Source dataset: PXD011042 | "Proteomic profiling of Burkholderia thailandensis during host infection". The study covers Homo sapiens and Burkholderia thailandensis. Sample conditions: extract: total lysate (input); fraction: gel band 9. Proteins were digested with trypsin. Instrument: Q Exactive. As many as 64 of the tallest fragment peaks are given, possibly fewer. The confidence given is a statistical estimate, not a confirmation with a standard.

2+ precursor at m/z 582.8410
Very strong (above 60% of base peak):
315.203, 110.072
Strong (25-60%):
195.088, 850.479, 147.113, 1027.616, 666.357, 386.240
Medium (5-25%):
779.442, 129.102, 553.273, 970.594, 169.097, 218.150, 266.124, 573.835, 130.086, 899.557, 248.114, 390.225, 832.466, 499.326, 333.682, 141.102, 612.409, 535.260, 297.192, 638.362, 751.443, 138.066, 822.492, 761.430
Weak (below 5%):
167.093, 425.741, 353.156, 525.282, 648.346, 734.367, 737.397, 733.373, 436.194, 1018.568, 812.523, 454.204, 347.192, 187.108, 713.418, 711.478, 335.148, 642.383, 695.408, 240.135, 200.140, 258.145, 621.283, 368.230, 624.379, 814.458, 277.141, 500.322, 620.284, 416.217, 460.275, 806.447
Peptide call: HGASTVLLAPAK
Match probability: 0.99
Chemical formula: C52H89N15O15
Calculated mass: 1163.6663 Da
Precursor error: +1.0 ppm
Matched intensity: 93%
Backbone bonds with an ion: 11 of 11
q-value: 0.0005
Species: Burkholderia thailandensis
Measured neutral mass: 1163.667 Da
Order not fixed by the main ion series: none
Matched peaks: y3 (315.203) | imm H (110.072) | b2 (195.088) | b9 (850.479) | y1 (147.113) | y11 (1027.616) | b7 (666.357) | y4 (386.240) | b8 (779.442) | y1-18 (129.102) | b6 (553.273) | y10 (970.594) | int(AP) (169.097) | y2 (218.150) | b3 (266.124) | prec-18^2 (573.835) | y1-17 (130.086) | y9 (899.557) | b3-18 (248.114) | b8^2 (390.225) | b9-18 (832.466) | y5 (499.326) | b7^2 (333.682) | int(AP-28) (141.102) | y6 (612.409) | b6-18 (535.260) | y3-18 (297.192) | a7 (638.362) | a8 (751.443) | b8-18 (761.430) | a2 (167.093) | b9^2 (425.741) | b4 (353.156) | a6 (525.282) | b7-18 (648.346) | b5-18 (436.194) | b11 (1018.568) | y8 (812.523) | b5 (454.204) | y7 (711.478) | b4-18 (335.148) | int(APA) (240.135) | y2-18 (200.140) | y4-18 (368.230) | b6^2 (277.141)